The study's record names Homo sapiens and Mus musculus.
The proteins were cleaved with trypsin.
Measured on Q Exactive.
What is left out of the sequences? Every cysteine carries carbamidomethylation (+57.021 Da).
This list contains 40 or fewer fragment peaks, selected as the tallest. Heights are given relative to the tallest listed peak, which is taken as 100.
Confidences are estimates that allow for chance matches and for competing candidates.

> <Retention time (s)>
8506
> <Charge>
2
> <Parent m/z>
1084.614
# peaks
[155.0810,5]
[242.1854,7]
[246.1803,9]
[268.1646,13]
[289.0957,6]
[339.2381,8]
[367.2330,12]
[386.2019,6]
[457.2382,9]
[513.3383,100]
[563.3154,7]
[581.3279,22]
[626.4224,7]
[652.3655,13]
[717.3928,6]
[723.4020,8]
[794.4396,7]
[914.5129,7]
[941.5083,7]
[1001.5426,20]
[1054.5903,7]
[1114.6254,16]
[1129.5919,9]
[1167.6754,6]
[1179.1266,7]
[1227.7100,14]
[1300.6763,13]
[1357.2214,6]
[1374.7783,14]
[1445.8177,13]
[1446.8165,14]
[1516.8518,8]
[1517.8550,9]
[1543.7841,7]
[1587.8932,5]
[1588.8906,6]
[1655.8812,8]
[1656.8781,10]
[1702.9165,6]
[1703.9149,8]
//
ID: (-17.03)-QLLKDAAAFLLSCQIPGLVK
Estimated confidence: secure, 99%
Elemental formula: C100H166N24O27S
Explained intensity: 86%
Precursor neutral mass: 2167.213 Da
Marked peaks:
155.0810  PG internal
242.1854  LK internal
246.1803  y2
268.1646  IPG internal
289.0957  CQ internal
367.2330  PGLV internal
386.2019  KDAA internal
513.3383  y5
563.3154  b5-H2O
581.3279  b5
626.4224  y6
652.3655  b6
723.4020  b7
794.4396  b8
914.5129  y8
941.5083  b9
1001.5426  y9
1054.5903  b10
1114.6254  y10
1167.6754  b11
1227.7100  y11
1374.7783  y12
1445.8177  y13
1446.8165  y13 isotope
1516.8518  y14
1517.8550  y14 isotope
1587.8932  y15
1588.8906  y15 isotope
1655.8812  b15
1656.8781  b15 isotope
1702.9165  y16
1703.9149  y16 isotope